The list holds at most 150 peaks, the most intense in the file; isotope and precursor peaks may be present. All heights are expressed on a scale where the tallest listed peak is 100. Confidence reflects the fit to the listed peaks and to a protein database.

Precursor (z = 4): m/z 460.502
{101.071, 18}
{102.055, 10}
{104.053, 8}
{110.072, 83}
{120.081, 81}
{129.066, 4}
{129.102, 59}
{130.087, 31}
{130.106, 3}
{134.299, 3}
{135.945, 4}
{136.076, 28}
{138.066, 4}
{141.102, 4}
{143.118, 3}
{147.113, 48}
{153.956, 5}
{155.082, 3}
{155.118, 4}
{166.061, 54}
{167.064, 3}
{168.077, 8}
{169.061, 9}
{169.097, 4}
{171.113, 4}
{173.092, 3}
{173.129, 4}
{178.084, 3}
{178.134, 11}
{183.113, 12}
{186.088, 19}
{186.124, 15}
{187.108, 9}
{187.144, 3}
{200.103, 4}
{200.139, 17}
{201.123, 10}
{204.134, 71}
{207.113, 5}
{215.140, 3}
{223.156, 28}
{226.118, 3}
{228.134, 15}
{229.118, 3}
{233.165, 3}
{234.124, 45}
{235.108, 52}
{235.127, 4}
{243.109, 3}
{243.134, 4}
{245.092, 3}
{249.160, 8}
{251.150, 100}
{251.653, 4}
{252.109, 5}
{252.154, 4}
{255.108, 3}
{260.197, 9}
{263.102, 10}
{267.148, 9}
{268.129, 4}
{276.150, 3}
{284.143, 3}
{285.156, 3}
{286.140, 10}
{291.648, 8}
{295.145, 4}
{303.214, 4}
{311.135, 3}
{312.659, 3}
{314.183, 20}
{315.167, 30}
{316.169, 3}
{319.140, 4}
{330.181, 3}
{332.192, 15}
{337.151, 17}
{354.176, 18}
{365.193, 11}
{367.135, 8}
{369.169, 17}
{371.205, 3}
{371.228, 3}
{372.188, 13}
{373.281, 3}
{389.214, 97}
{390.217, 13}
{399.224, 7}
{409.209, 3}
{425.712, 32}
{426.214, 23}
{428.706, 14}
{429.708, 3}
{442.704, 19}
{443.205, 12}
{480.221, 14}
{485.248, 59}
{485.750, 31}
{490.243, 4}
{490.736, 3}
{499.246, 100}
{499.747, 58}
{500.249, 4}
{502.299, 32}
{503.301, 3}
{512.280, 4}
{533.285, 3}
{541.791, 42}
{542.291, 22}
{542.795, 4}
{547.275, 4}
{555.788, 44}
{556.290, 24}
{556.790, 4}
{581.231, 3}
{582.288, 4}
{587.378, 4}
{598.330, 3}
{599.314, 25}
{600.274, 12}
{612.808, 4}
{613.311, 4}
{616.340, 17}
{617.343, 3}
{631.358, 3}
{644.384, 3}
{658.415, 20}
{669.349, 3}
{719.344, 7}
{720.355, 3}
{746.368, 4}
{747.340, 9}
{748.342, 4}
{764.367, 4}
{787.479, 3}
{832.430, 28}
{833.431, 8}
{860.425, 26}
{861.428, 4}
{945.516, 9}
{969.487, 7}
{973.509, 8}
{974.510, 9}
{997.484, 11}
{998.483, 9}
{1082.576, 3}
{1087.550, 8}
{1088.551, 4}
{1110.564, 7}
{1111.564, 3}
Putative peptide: IHNDVDRFLINLGQGK
Est. probability: 99%
Not ruled out: none
Formula: C81H131N25O24
Calculated monoisotopic mass: 1837.9799 Da
Explained intensity: 59%
Bonds covered: 12 of 15
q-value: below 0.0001
Protein: Galectin-2 (Lgals2, Q9CQW5)
Protein's organism: Mus musculus
Neutral mass: 1837.979 Da
Peak identities: {"101.071": "imm(Q)", "110.072": "imm(H)", "120.081": "imm(F)", "129.102": "y1-H2O", "130.087": "y1-NH3", "130.106": "y1-H2O 13C", "143.118": "int. LG-CO", "147.113": "y1", "171.113": "int. LG", "186.088": "int. GQ", "186.124": "y2-H2O", "187.108": "y2-NH3", "200.139": "int. IN-CO", "204.134": "y2", "223.156": "a2", "228.134": "int. IN", "243.109": "int. GQG", "251.150": "b2", "252.109": "int. HN", "252.154": "b2 13C", "284.143": "b7+++", "285.156": "int. NLG", "314.183": "y3-H2O", "315.167": "y3-NH3", "316.169": "y3-NH3 13C", "332.192": "y3", "365.193": "b3", "367.135": "int. HND", "371.205": "y4-H2O", "372.188": "y4-NH3", "389.214": "y4", "390.217": "y4 13C", "425.712": "b7++", "426.214": "b7++ 13C", "480.221": "b4", "490.243": "b8-H2O++", "490.736": "b8-NH3++", "499.246": "b8++", "499.747": "b8++ 13C", "500.249": "b8++ 13C2", "502.299": "y5", "503.301": "y5 13C", "547.275": "b9-NH3++", "555.788": "b9++", "556.290": "b9++ 13C", "556.790": "b9++ 13C2", "599.314": "y6-NH3", "616.340": "y6", "617.343": "y6 13C", "669.349": "b11++", "969.487": "a8", "997.484": "b8", "998.483": "b8 13C", "1082.576": "a9", "1110.564": "b9", "1111.564": "b9 13C"}

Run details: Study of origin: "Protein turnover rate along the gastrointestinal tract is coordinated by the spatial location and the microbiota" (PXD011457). The sample is from Mus musculus. Sample details: fraction: SAX fraction pH 3. Proteins were proteolysed with trypsin. The data were collected using HCD fragmentation.